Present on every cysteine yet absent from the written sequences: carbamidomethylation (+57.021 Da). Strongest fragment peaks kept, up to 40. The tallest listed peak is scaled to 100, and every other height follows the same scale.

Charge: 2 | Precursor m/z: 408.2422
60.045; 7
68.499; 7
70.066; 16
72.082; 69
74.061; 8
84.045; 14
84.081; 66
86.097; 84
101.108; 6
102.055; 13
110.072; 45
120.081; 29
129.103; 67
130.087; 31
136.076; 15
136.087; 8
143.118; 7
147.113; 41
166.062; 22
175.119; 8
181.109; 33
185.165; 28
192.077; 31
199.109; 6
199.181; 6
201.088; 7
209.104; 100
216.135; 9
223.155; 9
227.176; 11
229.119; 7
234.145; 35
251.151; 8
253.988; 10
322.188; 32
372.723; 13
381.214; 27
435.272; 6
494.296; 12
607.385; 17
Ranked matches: {"AHIIFSK": "99%"}
Modified residues: none
Elemental formula: C39H62N10O9
Monoisotopic mass: 814.4701 Da
Mass error: -0.3 ppm
Share of listed intensity explained: 72%
Bonds covered: 6 of 6
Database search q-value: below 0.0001
Source protein: Enoyl reductase (ER) domain-containing protein (LtaPh_2912000, A0A640KKY4)
Protein positions: 265-271
Species: Leishmania tarentolae
Stretches of unproven order: none
Peaks accounted for:
60.045; 7 "immonium S"
68.499; 7 "?"
70.066; 16 "?"
72.082; 69 "?"
74.061; 8 "?"
84.045; 14 "?"
84.081; 66 "immonium K-NH3"
86.097; 84 "immonium L/I"
101.108; 6 "immonium K"
102.055; 13 "?"
110.072; 45 "immonium H"
120.081; 29 "immonium F"
129.103; 67 "y1-H2O+"
130.087; 31 "y1-NH3+"
136.076; 15 "?"
136.087; 8 "?"
143.118; 7 "?"
147.113; 41 "y1+"
166.062; 22 "?"
175.119; 8 "?"
181.109; 33 "a2+"
185.165; 28 "?"
192.077; 31 "?"
199.109; 6 "?"
199.181; 6 "int(II-CO)"
201.088; 7 "?"
209.104; 100 "b2+"
216.135; 9 "y2-H2O+"
223.155; 9 "int(HI-CO)"
227.176; 11 "int(II)"
229.119; 7 "?"
234.145; 35 "y2+"
251.151; 8 "int(HI)"
253.988; 10 "?"
322.188; 32 "b3+"
372.723; 13 "y6++"
381.214; 27 "y3+"
435.272; 6 "b4+"
494.296; 12 "y4+"
607.385; 17 "y5+"

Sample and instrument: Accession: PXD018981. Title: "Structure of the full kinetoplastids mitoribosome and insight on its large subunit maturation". The study's record names Leishmania tarentolae and Trypanosoma cruzi cruzi. Digest: trypsin. MS/MS on Q Exactive, fragmentation by HCD.